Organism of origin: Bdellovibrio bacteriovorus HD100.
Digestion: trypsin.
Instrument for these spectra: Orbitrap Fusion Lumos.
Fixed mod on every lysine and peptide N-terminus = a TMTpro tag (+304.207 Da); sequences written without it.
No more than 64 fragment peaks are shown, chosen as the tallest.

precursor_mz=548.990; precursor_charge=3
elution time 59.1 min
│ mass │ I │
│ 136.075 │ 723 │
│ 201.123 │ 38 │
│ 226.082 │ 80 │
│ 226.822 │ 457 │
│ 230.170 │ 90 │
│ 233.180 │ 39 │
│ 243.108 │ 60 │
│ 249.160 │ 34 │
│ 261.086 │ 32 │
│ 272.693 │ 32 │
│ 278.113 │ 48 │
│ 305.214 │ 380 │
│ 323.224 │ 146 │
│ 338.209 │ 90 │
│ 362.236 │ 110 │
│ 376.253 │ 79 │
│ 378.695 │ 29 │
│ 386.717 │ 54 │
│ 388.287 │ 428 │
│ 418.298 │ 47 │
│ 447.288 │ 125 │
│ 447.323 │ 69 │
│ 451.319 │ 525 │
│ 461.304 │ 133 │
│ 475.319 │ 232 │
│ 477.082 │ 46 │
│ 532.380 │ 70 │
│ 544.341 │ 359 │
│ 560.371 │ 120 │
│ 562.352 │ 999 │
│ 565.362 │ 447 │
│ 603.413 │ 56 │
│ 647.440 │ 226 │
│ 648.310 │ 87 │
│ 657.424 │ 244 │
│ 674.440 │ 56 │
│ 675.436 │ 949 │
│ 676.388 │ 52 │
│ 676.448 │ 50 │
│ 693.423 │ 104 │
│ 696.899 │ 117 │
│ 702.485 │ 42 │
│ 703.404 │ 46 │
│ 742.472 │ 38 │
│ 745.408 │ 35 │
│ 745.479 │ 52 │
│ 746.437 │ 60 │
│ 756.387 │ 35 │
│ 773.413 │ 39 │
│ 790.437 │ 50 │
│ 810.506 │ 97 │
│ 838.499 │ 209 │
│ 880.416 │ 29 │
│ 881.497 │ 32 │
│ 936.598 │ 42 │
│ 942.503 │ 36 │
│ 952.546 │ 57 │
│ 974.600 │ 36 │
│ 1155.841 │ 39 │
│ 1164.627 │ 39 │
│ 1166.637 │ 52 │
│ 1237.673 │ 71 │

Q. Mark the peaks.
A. 451.319 y1 +K, 565.362 y2 +N, 693.423 y3 +Q, 362.236 b1 +G, 475.319 b2 +L, 562.352 b3 +S, 675.436 b4 +L, 838.499 b5 +Y, 952.546 b6 +N, 676.388 y3-NH3, 790.437 y4-NH3, 544.341 b3-H2O, 657.424 b4-H2O, 447.323 a2, 647.440 a4, 810.506 a5, 201.123 int(LS), 243.108 int(NQ), 278.113 int(YN), 136.075 immonium Y, 305.214 whole tag

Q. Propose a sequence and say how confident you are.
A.
  GLSLYNQNK, probability 0.99

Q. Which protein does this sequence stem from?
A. Uncharacterized protein (Bd3554, Q6MHI8), residues 210 to 218.

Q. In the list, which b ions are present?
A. b1, b2, b3, b4, b5 and b6.